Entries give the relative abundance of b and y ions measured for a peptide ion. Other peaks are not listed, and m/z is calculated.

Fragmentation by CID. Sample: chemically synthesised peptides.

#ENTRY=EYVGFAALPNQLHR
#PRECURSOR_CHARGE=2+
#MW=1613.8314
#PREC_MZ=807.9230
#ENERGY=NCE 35
#m/z  abundance  Ion
293.113  2  b2
312.178  2  y2
392.182  1  b3
425.262  2  y3
439.254  1  y7(2+)
449.203  1  b4
474.772  1  y8(2+)
510.291  2  y9(2+)
553.320  1  y4
596.271  3  b5
612.336  10  y11(2+)
661.870  14  y12(2+)
667.309  7  b6
667.363  7  y5
738.346  12  b7
743.402  4  y13(2+)
764.416  100  y6
851.430  19  b8
877.500  28  y7
948.483  26  b9
948.537  26  y8
1019.574  23  y9
1062.526  1  b10
1166.643  4  y10
1190.584  1  b11
1223.664  6  y11
1303.668  2  b12
1322.733  1  y12
1440.727  5  b13

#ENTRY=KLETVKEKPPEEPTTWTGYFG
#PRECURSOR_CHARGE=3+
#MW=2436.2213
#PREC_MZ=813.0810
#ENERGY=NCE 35
#m/z  abundance  Ion
242.186  1  b2
286.176  1  b5(2+)
371.229  1  b3
386.171  1  y3
443.193  1  y4
472.277  1  b4
478.792  1  b8(2+)
527.319  1  b9(2+)
544.240  3  y5
571.345  3  b5
575.845  1  b10(2+)
640.366  3  b11(2+)
699.440  2  b6
704.888  7  b12(2+)
730.320  8  y6
753.414  1  b13(2+)
803.938  5  b14(2+)
828.483  1  b7
831.367  1  y7
854.462  4  b15(2+)
932.415  1  y8
947.501  13  b16(2+)
956.578  2  b8
983.483  1  y17(2+)
998.025  14  b17(2+)
1026.536  30  b18(2+)
1029.468  3  y9
1034.007  1  y18(2+)
1098.528  5  y19(2+)
1108.068  100  b19(2+)
1150.683  1  b10
1155.070  9  y20(2+)
1158.510  1  y10
1287.553  1  y11
1384.606  1  y12
1408.768  1  b12
1481.658  1  y13
1738.796  1  y15

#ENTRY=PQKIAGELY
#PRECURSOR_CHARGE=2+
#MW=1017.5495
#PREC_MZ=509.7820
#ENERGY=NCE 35
#m/z  abundance  Ion
182.081  13  y1
226.119  17  b2
295.165  30  y2
298.182  1  b6(2+)
354.214  15  b3
362.703  11  b7(2+)
397.226  1  y7(2+)
419.245  100  b8(2+)
424.208  1  y3
461.256  1  y8(2+)
467.298  20  b4
481.229  5  y4
538.335  16  b5
552.266  6  y5
595.356  5  b6
665.350  6  y6
724.399  46  b7
793.445  38  y7
837.483  26  b8
921.504  10  y8

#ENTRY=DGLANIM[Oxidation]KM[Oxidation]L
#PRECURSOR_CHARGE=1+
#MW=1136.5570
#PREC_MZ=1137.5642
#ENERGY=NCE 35
#m/z  abundance  Ion
357.177  1  b4
407.232  5  y3
471.220  2  b5
554.268  19  y4
584.304  10  b6
667.352  12  y5
731.339  13  b7
781.395  14  y6
852.432  10  y7
859.434  22  b8
965.516  4  y8
1006.470  44  b9
1022.537  100  y9

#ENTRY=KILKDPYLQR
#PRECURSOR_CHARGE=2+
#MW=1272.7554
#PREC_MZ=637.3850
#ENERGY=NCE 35
#m/z  abundance  Ion
242.186  7  b2
303.178  2  y2
348.226  1  b6(2+)
355.270  8  b3
396.206  1  y6(2+)
416.262  2  y3
429.758  1  b7(2+)
460.253  11  y7(2+)
483.365  14  b4
486.300  2  b8(2+)
516.795  13  y8(2+)
550.329  2  b9(2+)
573.338  35  y9(2+)
579.325  6  y4
598.392  25  b5
676.378  100  y5
695.445  1  b6
791.405  34  y6
858.508  1  b7
919.500  13  y7
971.592  1  b8
1032.584  18  y8
1099.651  8  b9
1145.668  28  y9

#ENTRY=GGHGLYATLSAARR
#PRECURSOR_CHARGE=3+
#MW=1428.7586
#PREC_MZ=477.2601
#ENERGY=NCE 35
#m/z  abundance  Ion
155.069  1  b4(2+)
166.114  1  y2(2+)
175.119  3  y1
237.151  1  y4(2+)
252.109  7  b3
280.667  1  y5(2+)
293.143  1  b6(2+)
309.131  4  b4
328.661  1  b7(2+)
331.220  1  y2
337.209  2  y6(2+)
379.185  1  b8(2+)
387.733  2  y7(2+)
402.257  1  y3
422.215  5  b5
423.251  6  y8(2+)
435.727  1  b9(2+)
473.294  1  y4
504.783  14  y9(2+)
514.762  1  b11(2+)
550.280  1  b12(2+)
560.326  3  y5
561.325  22  y10(2+)
585.278  1  b6
589.836  100  y11(2+)
628.331  5  b13(2+)
656.315  2  b7
658.365  4  y12(2+)
673.410  1  y6
757.363  2  b8
774.458  1  y7
845.495  1  y8
870.447  1  b9
957.479  1  b10
1008.559  1  y9
1028.516  1  b11
1099.553  1  b12

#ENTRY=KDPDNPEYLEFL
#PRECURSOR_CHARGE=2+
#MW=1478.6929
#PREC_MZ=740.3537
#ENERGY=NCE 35
#m/z  abundance  Ion
244.129  1  b2
279.170  22  y2
334.156  1  b6(2+)
341.182  1  b3
408.213  4  y3
456.209  3  b4
480.209  1  b8(2+)
521.297  5  y4
536.751  2  b9(2+)
570.252  22  b5
601.272  13  b10(2+)
674.806  100  b11(2+)
684.360  5  y5
796.347  9  b7
813.403  1  y6
910.456  28  y7
959.411  20  b8
1024.499  3  y8
1072.495  25  b9
1139.526  1  y9
1201.537  59  b10
1236.578  4  y10
1348.606  2  b11
1351.605  1  y11

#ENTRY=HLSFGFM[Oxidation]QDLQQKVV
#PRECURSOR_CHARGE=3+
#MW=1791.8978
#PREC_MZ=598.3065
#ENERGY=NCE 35
#m/z  abundance  Ion
173.128  1  y3(2+)
217.155  1  y2
237.158  1  y4(2+)
243.129  1  b4(2+)
251.150  1  b2
301.187  1  y5(2+)
338.182  1  b3
345.174  1  b6(2+)
345.250  1  y3
415.243  1  y7(2+)
418.692  4  b7(2+)
473.308  2  y4
479.272  1  y8(2+)
482.721  2  b8(2+)
485.251  2  b4
540.234  10  b9(2+)
542.272  2  b5
626.324  1  y10(2+)
654.834  1  y11(2+)
660.806  4  b11(2+)
689.341  2  b6
714.451  1  y6
724.835  13  b12(2+)
728.369  1  y12(2+)
788.882  100  b13(2+)
828.427  1  y14(2+)
829.478  2  y7
836.376  1  b7
838.417  92  b14(2+)
957.536  1  y8
964.435  1  b8
1079.462  1  b9
1104.572  1  y9
1192.546  1  b10
1320.604  1  b11
1448.663  1  b12

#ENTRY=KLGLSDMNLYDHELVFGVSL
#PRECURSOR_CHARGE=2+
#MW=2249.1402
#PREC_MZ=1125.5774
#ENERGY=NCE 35
#m/z  abundance  Ion
318.202  1  y3
375.224  8  y4
412.292  7  b4
499.324  10  b5
522.292  51  y5
558.290  2  y10(2+)
568.294  4  b10(2+)
614.351  41  b6
621.361  12  y6
694.337  11  b12(2+)
696.364  4  y12(2+)
734.445  7  y7
745.391  25  b7
753.385  8  y13(2+)
758.859  31  b13(2+)
859.434  23  b8
863.487  8  y8
876.419  6  y15(2+)
972.518  35  b9
976.477  5  y17(2+)
1000.546  65  y9
1004.988  28  y18(2+)
1061.530  100  y19(2+)
1115.573  8  y10
1135.582  22  b10
1250.609  64  b11
1278.636  17  y11
1387.667  19  b12
1391.721  8  y12
1505.763  9  y13
1516.710  20  b13
1629.794  31  b14
1636.804  18  y14
1728.863  55  b15
1751.831  4  y15
1838.863  4  y16
1875.931  3  b16
1932.952  1  b17
1951.947  2  y17

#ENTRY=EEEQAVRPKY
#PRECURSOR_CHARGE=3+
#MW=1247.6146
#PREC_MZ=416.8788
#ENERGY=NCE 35
#m/z  abundance  Ion
182.081  1  y1
204.118  1  y3(2+)
259.092  2  b2
282.169  26  y4(2+)
310.176  1  y2
331.703  48  y5(2+)
367.221  100  y6(2+)
388.135  1  b3
407.229  8  y3
421.704  1  b7(2+)
431.251  57  y7(2+)
470.230  2  b8(2+)
495.772  58  y8(2+)
534.278  1  b9(2+)
560.293  1  y9(2+)
563.330  1  y4
662.398  1  y5
733.436  1  y6
939.453  1  b8

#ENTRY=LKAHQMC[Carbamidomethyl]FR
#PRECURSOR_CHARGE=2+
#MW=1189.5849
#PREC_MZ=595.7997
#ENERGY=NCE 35
#m/z  abundance  Ion
175.119  2  y1
242.186  14  b2
307.133  1  y4(2+)
313.223  8  b3
322.187  5  y2
355.194  1  b6(2+)
371.162  1  y5(2+)
435.210  1  b7(2+)
439.692  46  y6(2+)
450.282  16  b4
475.210  75  y7(2+)
482.218  22  y3
508.744  4  b8(2+)
539.258  53  y8(2+)
578.341  23  b5
613.258  41  y4
709.381  6  b6
741.317  73  y5
869.412  4  b7
878.376  70  y6
949.413  100  y7
1016.480  6  b8
1077.508  1  y8

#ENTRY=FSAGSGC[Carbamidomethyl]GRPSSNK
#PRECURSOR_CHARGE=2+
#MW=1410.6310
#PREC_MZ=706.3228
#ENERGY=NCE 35
#m/z  abundance  Ion
235.108  3  b2
261.156  5  y2
306.145  1  b3
348.188  5  y3
363.166  2  b4
373.201  1  y7(2+)
435.220  2  y4
450.198  3  b5
453.217  1  y8(2+)
481.727  7  y9(2+)
489.217  4  b10(2+)
525.243  14  y10(2+)
532.273  48  y5
532.733  48  b11(2+)
553.754  49  y11(2+)
576.249  2  b12(2+)
589.273  100  y12(2+)
632.789  32  y13(2+)
633.270  33  b13(2+)
667.250  4  b7
688.374  58  y6
724.272  1  b8
745.395  27  y7
880.373  70  b9
905.426  16  y8
962.447  43  y9
977.426  2  b10
1049.479  20  y10
1064.458  7  b11
1106.501  23  y11
1151.490  8  b12
1177.538  12  y12
1264.570  1  y13
1265.533  15  b13

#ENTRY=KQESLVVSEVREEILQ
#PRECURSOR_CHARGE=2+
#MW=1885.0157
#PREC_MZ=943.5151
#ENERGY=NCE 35
#m/z  abundance  Ion
373.245  1  y3
386.203  2  b3
436.248  1  b8(2+)
473.235  1  b4
502.287  1  y4
508.275  1  y8(2+)
550.303  1  b10(2+)
586.320  6  b5
601.325  1  y10(2+)
628.354  1  b11(2+)
631.330  1  y5
685.388  12  b6
692.875  1  b12(2+)
707.401  1  y12(2+)
757.396  11  b13(2+)
784.456  16  b7
787.431  11  y6
813.938  24  b14(2+)
815.438  2  y14(2+)
870.481  100  b15(2+)
871.488  7  b8
879.468  5  y15(2+)
886.499  15  y7
1000.531  8  b9
1015.542  7  y8
1099.599  6  b10
1102.574  37  y9
1201.642  37  y10
1255.700  3  b11
1300.711  20  y11
1384.743  2  b12
1413.795  4  y12
1500.827  7  y13
1513.786  3  b13
1626.870  4  b14
1629.869  8  y14
1739.954  3  b15
1757.928  1  y15

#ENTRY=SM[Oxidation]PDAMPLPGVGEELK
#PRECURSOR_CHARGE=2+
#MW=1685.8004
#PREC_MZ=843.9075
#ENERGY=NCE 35
#m/z  abundance  Ion
235.075  1  b2
260.197  1  y2
332.127  1  b3
389.239  1  y3
447.154  2  b4
471.269  1  y9(2+)
518.192  7  b5
518.282  7  y4
519.795  1  y10(2+)
575.304  8  y5
585.315  12  y11(2+)
620.834  1  y12(2+)
649.232  28  b6
674.372  1  y6
678.347  1  y13(2+)
726.874  81  y14(2+)
731.393  2  y7
746.285  1  b7
800.391  4  y15(2+)
828.446  31  y8
859.369  8  b8
941.530  2  y9
956.422  1  b9
1013.443  1  b10
1038.583  100  y10
1112.511  6  b11
1169.533  15  b12
1169.623  15  y11
1240.661  5  y12
1298.576  1  b13
1355.688  1  y13
1427.618  1  b14
1452.740  16  y14
1540.702  1  b15